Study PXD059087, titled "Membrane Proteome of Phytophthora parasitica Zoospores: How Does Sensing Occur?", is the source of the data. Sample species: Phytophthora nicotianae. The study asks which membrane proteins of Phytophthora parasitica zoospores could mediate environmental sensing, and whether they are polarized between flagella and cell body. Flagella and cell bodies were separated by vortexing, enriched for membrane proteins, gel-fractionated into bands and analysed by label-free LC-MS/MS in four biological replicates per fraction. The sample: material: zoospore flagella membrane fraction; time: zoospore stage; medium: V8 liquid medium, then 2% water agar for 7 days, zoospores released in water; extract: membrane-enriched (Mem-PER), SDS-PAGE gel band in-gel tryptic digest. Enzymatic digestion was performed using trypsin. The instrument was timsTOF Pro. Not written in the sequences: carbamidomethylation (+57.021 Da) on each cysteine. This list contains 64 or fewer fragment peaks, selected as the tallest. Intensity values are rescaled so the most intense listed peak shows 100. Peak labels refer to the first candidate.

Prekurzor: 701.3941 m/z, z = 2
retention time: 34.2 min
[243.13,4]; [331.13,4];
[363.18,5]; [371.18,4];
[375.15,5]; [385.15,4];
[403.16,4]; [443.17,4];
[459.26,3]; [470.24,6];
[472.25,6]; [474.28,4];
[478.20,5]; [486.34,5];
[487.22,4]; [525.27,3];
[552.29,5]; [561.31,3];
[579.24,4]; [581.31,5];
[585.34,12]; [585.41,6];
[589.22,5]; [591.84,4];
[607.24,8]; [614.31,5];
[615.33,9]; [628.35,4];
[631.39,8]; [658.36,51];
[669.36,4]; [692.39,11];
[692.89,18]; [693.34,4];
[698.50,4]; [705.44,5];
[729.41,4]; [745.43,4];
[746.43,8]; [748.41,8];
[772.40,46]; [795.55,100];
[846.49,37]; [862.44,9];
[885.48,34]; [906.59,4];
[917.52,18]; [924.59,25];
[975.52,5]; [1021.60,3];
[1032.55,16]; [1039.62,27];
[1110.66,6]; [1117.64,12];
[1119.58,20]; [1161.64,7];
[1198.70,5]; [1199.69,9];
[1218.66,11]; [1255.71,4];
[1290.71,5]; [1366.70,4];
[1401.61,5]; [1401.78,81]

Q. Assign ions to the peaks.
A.
- 486.34: y(4)
- 585.41: y(5)
- 698.50: y(6)
- 795.55: y(7)
- 924.59: y(8)
- 1039.62: y(9)
- 1110.66: y(10)
- 478.20: b(5)
- 607.24: b(6)
- 906.59: y(8)-H2O
- 1021.60: y(9)-H2O
- 589.22: b(6)-H2O
- 579.24: a(6)
- 692.39: parent-H2O 2+
- 1401.78: parent
- 692.89: parent-H2O 2+ 13C

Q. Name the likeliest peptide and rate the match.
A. FGSADEPLVVVLR 0.99

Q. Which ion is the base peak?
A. m/z 795.55 represents y(7), namely the last 7 residues (PLVVVLR), charge 1+.

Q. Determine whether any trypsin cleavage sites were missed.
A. Zero.

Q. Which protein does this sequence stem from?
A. Abnormal spindle microcephaly-associated protein (AM587_10016180, A0A0W8B4P6), residues 69 to 81; it is shared, with other genes numbering 3.

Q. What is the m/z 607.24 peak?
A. m/z 607.24 is b(6): the first 6 residues (FGSADE), charge 1+.